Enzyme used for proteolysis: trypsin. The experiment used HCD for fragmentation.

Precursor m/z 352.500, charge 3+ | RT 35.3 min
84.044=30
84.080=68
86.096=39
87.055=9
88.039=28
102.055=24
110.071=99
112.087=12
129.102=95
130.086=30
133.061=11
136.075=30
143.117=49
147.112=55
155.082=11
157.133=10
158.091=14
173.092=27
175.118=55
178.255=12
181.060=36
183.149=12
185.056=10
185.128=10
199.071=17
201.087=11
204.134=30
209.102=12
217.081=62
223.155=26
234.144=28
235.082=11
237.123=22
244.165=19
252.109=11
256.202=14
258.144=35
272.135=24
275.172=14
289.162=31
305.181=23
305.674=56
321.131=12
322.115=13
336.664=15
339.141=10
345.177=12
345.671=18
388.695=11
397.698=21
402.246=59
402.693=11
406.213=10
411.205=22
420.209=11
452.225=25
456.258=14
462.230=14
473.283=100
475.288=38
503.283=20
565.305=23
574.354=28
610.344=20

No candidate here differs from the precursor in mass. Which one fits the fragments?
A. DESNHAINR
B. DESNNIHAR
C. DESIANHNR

DESNHAINR, option A. Matched b and y ions per candidate: 7 for A, 4 for B and 3 for C.

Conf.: 99%
Matched peaks:
| m/z | ion |
|---|---|
| 175.118 | y1+ +R |
| 289.162 | y2+ +N |
| 402.246 | y3+ +I |
| 473.283 | y4+ +A |
| 610.344 | y5+ +H |
| 305.674 | y5++ |
| 406.213 | y7++ +SN |
| 158.091 | y1-NH3+ |
| 272.135 | y2-NH3+ |
| 456.258 | y4-NH3+ |
| 397.698 | y7-NH3++ |
| 88.039 | a1+ |
| 217.081 | a2+ |
| 321.131 | internal SNH-H2O |
| 339.141 | internal SNH |
| 84.044 | immonium E-H2O |
| 86.096 | immonium L/I |
| 87.055 | immonium N |
| 102.055 | immonium E |
| 110.071 | immonium H |
| 112.087 | immonium R-NH3 |